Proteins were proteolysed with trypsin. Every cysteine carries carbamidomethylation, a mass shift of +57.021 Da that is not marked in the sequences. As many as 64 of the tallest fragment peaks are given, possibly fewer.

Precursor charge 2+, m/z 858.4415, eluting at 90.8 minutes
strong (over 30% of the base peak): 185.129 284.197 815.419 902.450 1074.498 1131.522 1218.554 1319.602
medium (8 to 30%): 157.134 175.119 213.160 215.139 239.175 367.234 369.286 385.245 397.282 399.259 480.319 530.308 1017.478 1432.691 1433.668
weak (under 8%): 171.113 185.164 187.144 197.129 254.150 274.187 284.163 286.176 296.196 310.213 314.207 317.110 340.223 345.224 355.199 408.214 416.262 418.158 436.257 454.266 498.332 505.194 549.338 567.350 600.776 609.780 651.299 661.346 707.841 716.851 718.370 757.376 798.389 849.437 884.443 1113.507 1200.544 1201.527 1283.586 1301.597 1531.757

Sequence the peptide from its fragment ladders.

Precursor at m/z 858.4415 and 2+, hence neutral mass 1714.868 Da.

Beginning at water plus a proton (19.018), read the y ions from the C-terminus:
y1 175.119: +156.101 = R
y2 274.187: +99.068 = V
y3 345.224: +71.037 = A
y4 416.262: +71.038 = A
y5 530.308: +114.046 = N
y6 661.346: +131.038 = M
y7 718.370: +57.024 = G
y8 815.419: +97.049 = P
y9 902.450: +87.031 = S
y10 1017.478: +115.028 = D
y11 1074.498: +57.020 = G
y12 1131.522: +57.024 = G
y13 1218.554: +87.032 = S
y14 1319.602: +101.048 = T
y15 1432.691: +113.089 = L/I
y16 1531.757: +99.066 = V
Mass difference, last y ion to MH+: 184.12 = a gap (could be A + L/I, in either order)

b series, reading in from the N-terminus, initial value a proton (1.007):
b2 185.129: +184.122 = a gap (could be A + L/I, in either order)
b3 284.197: +99.068 = V
b4 397.282: +113.085 = L/I
b5 498.332: +101.050 = T

Reading, N- to C-terminus: [gap 184.122]VLTSGGDSPGMNAAVR (unresolved stretches are given as masses). Mass does not tell L from I, so L stands for either.

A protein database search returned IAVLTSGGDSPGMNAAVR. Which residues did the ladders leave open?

184.122 Da is IA, whose residues add up to 184.121.
The peptide's calculated mass is 1714.867 Da.

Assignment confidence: confident, 99%
Assigned peaks:
- y1, 175.119
- y2, 274.187
- y3, 345.224
- y4, 416.262
- y5, 530.308
- y6, 661.346
- y7, 718.370
- y8, 815.419
- y9, 902.450
- y10, 1017.478
- y11, 1074.498
- y12, 1131.522
- y13, 1218.554
- y13++, 609.780
- y14, 1319.602
- y15, 1432.691
- y15++, 716.851
- y16, 1531.757
- b2, 185.129
- b3, 284.197
- b4, 397.282
- b5, 498.332
- y8-NH3, 798.389
- y9-H2O, 884.443
- y12-H2O, 1113.507
- y13-H2O, 1200.544
- y13-NH3, 1201.527
- y13-H2O++, 600.776
- y14-H2O, 1301.597
- y14-H2O++, 651.299
- y15-H2O++, 707.841
- y16-H2O++, 757.376
- b5-H2O, 480.319
- b6-H2O, 567.350
- b14-NH3, 1283.586
- a2, 157.134
- a4, 369.286
- precursor-H2O++, 849.437
- int AV, 171.113
- int VL-CO, 185.164
- int LT-CO, 187.144
- int LT-H2O, 197.129
- int VL, 213.160
- int LT, 215.139
- int VLT-H2O, 296.196
- int VLT, 314.207
- int SGGD, 317.110
- int AVLT, 385.245